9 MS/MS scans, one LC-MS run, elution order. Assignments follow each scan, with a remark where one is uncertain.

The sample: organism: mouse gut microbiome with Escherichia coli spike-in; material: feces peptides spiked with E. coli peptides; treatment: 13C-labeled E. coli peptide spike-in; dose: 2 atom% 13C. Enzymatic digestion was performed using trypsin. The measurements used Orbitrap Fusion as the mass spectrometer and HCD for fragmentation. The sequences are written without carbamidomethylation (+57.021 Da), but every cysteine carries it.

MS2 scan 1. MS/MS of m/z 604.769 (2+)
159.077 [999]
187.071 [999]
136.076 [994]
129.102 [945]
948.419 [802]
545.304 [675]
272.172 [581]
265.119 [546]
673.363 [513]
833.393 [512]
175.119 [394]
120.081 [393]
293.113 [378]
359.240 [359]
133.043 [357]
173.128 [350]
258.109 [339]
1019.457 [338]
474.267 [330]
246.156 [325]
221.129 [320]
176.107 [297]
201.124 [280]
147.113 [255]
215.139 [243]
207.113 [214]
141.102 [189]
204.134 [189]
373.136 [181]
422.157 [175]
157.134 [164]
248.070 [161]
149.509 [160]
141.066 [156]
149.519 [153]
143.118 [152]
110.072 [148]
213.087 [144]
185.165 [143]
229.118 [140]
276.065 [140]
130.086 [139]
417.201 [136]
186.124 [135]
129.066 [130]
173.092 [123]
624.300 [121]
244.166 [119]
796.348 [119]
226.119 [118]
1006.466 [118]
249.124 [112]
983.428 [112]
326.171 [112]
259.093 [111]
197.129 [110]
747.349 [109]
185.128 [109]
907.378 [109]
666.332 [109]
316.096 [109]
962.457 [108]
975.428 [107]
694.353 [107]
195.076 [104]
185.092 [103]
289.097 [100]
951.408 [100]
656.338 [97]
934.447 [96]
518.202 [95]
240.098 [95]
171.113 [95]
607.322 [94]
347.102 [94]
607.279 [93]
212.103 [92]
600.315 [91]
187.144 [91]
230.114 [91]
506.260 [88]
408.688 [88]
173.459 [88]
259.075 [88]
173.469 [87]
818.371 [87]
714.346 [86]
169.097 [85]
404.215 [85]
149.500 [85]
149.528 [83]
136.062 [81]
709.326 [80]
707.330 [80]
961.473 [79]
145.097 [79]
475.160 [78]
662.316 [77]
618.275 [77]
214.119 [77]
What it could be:
1. DAADCQADIAR as its M+3 isotope, 0.99
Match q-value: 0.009 | Neutral mass: 1207.523 Da (M+3 peak) | Stretches of unproven order: D1-A2
Assigned peaks: 175.119 [y1 +R] | 246.156 [y2 +A] | 359.240 [y3 +I] | 474.267 [y4 +D] | 545.304 [y5 +A] | 673.363 [y6 +Q] | 833.393 [y7 +C] | 417.201 [y7²⁺] | 948.419 [y8 +D] | 1019.457 [y9 +A] | 187.071 [b2 +DA] | 258.109 [b3 +A] | 373.136 [b4 +D] | 656.338 [y6-NH3] | 408.688 [y7-NH3²⁺] | 240.098 [b3-H2O] | 159.077 [a2] | 230.114 [a3] | 347.102 [internal ADC] | 475.160 [internal ADCQ] | 133.043 [Imm-C(cam)]

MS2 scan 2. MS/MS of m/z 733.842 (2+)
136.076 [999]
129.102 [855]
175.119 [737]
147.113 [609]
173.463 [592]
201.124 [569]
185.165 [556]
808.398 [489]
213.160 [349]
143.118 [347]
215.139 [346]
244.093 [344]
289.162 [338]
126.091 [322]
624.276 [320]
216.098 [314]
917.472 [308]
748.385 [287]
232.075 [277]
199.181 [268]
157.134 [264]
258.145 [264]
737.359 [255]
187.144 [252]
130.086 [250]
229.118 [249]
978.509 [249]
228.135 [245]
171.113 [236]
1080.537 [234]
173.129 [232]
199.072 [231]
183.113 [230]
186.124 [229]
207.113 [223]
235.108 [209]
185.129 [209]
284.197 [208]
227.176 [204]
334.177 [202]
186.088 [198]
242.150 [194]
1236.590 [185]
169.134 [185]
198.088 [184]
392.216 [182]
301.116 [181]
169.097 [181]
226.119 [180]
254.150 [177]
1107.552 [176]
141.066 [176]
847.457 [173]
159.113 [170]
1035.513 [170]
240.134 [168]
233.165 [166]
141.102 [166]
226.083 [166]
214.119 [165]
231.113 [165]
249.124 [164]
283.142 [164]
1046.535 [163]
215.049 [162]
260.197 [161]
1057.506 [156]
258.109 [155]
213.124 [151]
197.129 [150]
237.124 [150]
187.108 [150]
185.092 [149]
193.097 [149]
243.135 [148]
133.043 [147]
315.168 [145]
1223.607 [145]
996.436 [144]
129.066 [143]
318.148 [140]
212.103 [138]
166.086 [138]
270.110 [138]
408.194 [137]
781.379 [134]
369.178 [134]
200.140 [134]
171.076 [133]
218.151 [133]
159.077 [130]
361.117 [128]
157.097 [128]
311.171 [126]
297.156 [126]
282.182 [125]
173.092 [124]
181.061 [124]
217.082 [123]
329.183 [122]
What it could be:
1. NENDFVDIQGTSK, 0.65
2. another sequence or form, 0.35
Neutral mass: 1465.669 Da
Assigned peaks: 147.113 [y1 +K] | 392.216 [y4 +GTS] | 748.385 [y7 +DIQ] | 847.457 [y8 +V] | 1223.607 [y11 +NDF] | 244.093 [b2 +NE] | 129.102 [y1-H2O] | 130.086 [y1-NH3] | 226.083 [b2-H2O] | 216.098 [a2]

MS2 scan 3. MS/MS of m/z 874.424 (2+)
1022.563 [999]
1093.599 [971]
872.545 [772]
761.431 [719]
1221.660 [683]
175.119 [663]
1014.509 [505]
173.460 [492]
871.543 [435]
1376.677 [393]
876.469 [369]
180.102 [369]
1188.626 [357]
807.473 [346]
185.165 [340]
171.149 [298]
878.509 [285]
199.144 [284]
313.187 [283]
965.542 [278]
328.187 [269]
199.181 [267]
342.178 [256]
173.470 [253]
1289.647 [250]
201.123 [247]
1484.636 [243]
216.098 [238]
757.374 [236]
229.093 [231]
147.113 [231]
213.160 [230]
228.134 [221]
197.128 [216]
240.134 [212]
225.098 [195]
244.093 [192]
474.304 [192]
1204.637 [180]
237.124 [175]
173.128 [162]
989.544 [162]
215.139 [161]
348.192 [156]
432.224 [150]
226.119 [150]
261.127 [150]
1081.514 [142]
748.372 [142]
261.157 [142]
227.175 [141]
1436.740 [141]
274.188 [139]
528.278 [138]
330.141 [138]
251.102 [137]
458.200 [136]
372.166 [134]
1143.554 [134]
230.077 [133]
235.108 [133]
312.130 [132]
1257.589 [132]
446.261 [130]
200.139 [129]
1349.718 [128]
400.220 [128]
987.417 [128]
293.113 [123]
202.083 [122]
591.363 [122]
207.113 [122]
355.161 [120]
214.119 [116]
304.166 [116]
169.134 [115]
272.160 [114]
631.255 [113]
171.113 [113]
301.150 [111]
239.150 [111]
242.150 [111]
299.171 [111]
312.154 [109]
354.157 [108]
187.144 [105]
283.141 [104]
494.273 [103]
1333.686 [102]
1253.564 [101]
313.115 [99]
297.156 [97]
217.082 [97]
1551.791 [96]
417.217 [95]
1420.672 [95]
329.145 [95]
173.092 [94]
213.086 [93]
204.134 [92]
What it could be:
1. FSHSGN[Deamidated]QLDGPITAFR, 0.90
2. FSHSGNQ[Deamidated]LDGPITAFR, 0.10
Positional isomers that this scan does not fully resolve.
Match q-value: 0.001 | Neutral mass: 1746.833 Da | Stretches of unproven order: F1-S2, G5-Q7, L8-D9, G10-I12, T13-F15
Assigned peaks (best match): 175.119 [y1 +R] | 494.273 [y4 +TAF] | 761.431 [y7 +GPI] | 989.544 [y9 +LD] | 1289.647 [y12 +GN[Deamidated]Q] | 1376.677 [y13 +S] | 757.374 [y14²⁺ +H] | 235.108 [b2 +FS] | 372.166 [b3 +H] | 987.417 [b9] | 748.372 [y14-H2O²⁺] | 354.157 [b3-H2O] | 207.113 [a2]

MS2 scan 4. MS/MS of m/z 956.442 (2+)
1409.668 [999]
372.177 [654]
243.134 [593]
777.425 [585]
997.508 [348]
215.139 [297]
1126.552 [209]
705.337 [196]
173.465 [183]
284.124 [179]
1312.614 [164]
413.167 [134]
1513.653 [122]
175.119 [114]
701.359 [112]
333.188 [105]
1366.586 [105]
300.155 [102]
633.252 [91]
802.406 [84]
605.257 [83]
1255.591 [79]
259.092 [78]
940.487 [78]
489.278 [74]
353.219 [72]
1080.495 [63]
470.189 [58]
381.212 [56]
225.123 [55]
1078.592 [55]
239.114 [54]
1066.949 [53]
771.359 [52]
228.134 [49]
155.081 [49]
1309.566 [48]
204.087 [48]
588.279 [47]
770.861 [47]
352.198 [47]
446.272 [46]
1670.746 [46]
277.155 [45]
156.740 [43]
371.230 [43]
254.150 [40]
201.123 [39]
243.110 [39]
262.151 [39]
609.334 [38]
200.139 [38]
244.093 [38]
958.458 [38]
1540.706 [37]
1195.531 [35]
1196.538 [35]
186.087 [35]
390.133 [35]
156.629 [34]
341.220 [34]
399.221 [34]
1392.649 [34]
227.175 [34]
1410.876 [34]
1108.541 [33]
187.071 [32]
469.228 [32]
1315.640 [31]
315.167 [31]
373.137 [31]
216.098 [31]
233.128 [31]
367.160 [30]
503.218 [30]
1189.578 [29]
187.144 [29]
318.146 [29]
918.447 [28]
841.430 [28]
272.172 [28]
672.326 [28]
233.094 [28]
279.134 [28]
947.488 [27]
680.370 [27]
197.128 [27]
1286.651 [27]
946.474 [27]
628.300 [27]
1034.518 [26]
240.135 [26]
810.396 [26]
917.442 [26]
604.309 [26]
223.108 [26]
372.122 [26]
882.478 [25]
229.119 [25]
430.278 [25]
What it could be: no reliable match
Neutral mass: 1910.869 Da

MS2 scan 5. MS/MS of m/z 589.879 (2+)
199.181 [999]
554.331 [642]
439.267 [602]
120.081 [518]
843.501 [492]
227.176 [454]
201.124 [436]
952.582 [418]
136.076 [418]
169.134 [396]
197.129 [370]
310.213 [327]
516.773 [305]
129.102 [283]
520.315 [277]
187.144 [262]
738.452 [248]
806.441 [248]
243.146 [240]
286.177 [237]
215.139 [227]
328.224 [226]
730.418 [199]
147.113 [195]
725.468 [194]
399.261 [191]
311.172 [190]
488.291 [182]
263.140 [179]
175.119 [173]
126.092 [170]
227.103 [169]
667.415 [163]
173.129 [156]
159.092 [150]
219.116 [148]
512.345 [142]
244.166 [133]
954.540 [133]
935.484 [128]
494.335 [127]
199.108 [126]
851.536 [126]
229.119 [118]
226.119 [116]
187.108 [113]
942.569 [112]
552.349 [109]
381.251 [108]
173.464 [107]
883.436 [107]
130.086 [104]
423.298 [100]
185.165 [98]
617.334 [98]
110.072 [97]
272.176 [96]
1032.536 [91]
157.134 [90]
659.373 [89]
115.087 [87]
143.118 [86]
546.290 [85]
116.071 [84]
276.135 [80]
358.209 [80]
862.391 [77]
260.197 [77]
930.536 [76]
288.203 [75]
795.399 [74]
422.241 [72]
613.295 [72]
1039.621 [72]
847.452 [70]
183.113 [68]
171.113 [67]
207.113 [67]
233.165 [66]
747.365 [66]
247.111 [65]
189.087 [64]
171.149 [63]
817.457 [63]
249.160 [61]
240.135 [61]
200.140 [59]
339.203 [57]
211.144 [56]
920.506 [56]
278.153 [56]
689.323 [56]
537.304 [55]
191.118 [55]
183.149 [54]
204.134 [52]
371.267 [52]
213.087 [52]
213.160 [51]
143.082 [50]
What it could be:
1. LITLAIPVNKP, 0.99
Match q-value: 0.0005 | Neutral mass: 1177.743 Da | Specificity: one end was not made by the enzyme | Stretches of unproven order: P7-V8
Assigned peaks: 116.071 [y1 +P] | 244.166 [y2 +K] | 358.209 [y3 +N] | 554.331 [y5 +PV] | 667.415 [y6 +I] | 738.452 [y7 +A] | 851.536 [y8 +L] | 952.582 [y9 +T] | 227.176 [b2 +LI] | 328.224 [b3 +T] | 512.345 [b5 +LA] | 439.267 [y4-H2O] | 537.304 [y5-NH3] | 310.213 [b3-H2O] | 423.298 [b4-H2O] | 494.335 [b5-H2O] | 199.181 [a2] | 286.177 [internal TLA] | 311.172 [internal PVN] | 381.251 [internal AIPV] | 399.261 [internal ITLA]

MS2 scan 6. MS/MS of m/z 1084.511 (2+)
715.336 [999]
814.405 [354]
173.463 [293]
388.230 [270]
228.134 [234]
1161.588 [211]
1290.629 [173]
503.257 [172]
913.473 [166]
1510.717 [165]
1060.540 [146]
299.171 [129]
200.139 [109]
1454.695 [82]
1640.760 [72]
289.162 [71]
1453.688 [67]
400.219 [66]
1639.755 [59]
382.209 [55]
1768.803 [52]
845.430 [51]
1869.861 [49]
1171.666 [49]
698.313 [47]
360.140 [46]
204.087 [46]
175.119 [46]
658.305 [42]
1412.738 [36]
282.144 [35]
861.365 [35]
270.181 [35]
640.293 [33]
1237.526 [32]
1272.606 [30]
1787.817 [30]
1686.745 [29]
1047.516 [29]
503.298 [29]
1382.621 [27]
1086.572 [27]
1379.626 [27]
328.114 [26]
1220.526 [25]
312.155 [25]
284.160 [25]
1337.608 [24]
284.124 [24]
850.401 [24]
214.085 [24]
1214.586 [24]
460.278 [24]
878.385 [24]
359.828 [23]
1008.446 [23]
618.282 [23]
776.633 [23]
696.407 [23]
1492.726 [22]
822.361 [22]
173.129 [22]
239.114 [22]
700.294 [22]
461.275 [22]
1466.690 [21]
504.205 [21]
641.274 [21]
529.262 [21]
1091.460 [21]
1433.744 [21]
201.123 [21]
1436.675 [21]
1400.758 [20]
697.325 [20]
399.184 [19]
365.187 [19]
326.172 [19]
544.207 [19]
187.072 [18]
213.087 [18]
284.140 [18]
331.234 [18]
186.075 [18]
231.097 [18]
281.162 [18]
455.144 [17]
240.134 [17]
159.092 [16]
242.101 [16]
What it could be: no confident match
Neutral mass: 2167.007 Da

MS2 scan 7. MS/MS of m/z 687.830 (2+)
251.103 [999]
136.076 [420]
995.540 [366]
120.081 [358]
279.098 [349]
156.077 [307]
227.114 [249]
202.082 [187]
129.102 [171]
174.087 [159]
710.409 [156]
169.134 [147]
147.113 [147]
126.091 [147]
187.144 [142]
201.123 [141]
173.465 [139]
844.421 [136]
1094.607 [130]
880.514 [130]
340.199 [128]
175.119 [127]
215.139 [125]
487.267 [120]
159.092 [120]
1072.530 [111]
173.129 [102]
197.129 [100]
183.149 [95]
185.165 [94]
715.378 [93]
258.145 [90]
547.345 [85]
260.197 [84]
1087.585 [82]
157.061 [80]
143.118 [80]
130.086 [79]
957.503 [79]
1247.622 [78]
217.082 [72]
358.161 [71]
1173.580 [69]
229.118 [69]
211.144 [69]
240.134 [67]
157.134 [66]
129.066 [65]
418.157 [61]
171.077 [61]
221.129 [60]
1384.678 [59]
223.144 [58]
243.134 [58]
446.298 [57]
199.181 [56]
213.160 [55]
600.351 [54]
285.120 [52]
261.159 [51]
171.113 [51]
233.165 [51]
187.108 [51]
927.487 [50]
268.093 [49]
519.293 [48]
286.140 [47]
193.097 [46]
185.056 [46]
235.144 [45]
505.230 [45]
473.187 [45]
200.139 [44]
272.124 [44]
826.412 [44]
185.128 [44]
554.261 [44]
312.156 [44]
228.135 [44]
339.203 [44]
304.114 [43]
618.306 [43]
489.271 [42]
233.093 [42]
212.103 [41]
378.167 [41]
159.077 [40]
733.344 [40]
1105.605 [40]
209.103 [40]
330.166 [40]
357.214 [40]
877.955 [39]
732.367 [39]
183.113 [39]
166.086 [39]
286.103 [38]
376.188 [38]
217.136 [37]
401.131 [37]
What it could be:
1. NSTDLEDIFIAH, 0.99
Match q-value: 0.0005 | Neutral mass: 1373.645 Da | Specificity: one end was not made by the enzyme | Stretches of unproven order: N1-S2
Assigned peaks: 156.077 [y1 +H] | 227.114 [y2 +A] | 340.199 [y3 +I] | 487.267 [y4 +F] | 600.351 [y5 +I] | 715.378 [y6 +D] | 844.421 [y7 +E] | 957.503 [y8 +L] | 1072.530 [y9 +D] | 1173.580 [y10 +T] | 202.082 [b2 +NS] | 418.157 [b4 +TD] | 209.103 [y2-H2O] | 826.412 [y7-H2O] | 185.056 [b2-NH3] | 285.120 [b3-H2O] | 286.103 [b3-NH3] | 401.131 [b4-NH3] | 174.087 [a2] | 304.114 [internal STD] | 312.156 [internal TDL-H2O] | 330.166 [internal TDL] | 358.161 [internal DLE] | 376.188 [internal DIF] | 473.187 [internal DLED] | 489.271 [internal DIFI] | 505.230 [internal EDIF] | 120.081 [Imm-F]

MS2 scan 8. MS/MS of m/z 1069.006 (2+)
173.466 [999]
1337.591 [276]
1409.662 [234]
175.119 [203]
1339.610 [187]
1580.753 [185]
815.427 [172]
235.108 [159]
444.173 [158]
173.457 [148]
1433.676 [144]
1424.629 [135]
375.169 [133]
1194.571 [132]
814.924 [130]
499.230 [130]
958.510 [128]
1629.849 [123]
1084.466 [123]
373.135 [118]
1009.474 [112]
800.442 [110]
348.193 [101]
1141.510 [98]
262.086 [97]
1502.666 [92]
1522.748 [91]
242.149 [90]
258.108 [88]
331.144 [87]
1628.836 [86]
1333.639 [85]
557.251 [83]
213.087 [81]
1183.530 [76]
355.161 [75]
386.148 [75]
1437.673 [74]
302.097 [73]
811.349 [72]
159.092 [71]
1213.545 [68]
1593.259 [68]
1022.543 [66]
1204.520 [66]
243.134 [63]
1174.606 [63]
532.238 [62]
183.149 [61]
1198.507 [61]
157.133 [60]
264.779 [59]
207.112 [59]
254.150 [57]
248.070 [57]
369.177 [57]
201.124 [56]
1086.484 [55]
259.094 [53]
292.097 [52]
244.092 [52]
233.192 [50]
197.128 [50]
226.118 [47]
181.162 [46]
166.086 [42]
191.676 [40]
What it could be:
1. AADDAIFTCDVGTPTVWAAR, 0.90
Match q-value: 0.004 | Neutral mass: 2135.997 Da | Specificity: one end was not made by the enzyme | Stretches of unproven order: A1-D3, T8-V11, G12-T13, P14-A19
Assigned peaks: 175.119 [y1 +R] | 800.442 [y7] | 958.510 [y9 +GT] | 1433.676 [y13] | 1580.753 [y14 +F] | 258.108 [b3 +AAD] | 373.135 [b4 +D] | 444.173 [b5 +A] | 557.251 [b6 +I] | 302.097 [internal ADD] | 159.092 [Imm-W]

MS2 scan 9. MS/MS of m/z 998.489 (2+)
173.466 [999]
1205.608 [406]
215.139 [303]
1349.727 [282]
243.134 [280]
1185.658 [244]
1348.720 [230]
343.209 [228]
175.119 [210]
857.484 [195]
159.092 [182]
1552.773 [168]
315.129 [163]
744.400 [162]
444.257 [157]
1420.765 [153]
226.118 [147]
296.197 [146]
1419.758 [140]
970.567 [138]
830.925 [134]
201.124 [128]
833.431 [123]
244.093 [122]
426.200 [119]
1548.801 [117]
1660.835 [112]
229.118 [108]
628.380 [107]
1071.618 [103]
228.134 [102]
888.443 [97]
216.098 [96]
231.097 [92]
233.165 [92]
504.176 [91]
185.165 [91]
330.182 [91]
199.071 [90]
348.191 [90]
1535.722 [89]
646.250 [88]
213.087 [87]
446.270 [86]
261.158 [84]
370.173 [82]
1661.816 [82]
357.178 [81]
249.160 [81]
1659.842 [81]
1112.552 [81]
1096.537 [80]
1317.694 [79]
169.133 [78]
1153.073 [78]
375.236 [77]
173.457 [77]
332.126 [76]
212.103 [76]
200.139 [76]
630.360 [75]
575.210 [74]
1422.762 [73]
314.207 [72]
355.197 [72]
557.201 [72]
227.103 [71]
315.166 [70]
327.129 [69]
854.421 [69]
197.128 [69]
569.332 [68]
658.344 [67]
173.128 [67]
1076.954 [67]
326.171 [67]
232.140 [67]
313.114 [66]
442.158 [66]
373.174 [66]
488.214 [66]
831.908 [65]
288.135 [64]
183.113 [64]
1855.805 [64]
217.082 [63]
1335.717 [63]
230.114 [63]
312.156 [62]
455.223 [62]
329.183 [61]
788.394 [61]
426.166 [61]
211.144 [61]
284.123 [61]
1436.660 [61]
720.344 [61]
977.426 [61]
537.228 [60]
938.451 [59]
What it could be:
1. AAGDMEAYNTLLNSVTPAR as its M+2 isotope, 0.99
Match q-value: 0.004 | Neutral mass: 1994.963 Da (M+2 peak) | Stretches of unproven order: A1-D4, S14-V15, P17-A18
Assigned peaks: 175.119 [y1 +R] | 343.209 [y3 +PA] | 444.257 [y4 +T] | 630.360 [y6 +SV] | 744.400 [y7 +N] | 857.484 [y8 +L] | 970.567 [y9 +L] | 1071.618 [y10 +T] | 1185.658 [y11 +N] | 1348.720 [y12 +Y] | 1419.758 [y13 +A] | 1548.801 [y14 +E] | 315.129 [b4] | 575.210 [b6 +ME] | 646.250 [b7 +A] | 831.908 [y15-NH3²⁺] | 557.201 [b6-H2O] | 244.093 [internal AGD] | 315.166 [internal LNS] | 329.183 [internal NTL] | 332.126 [internal MEA] | 1349.727 [y12 isotope] | 1420.765 [y13 isotope]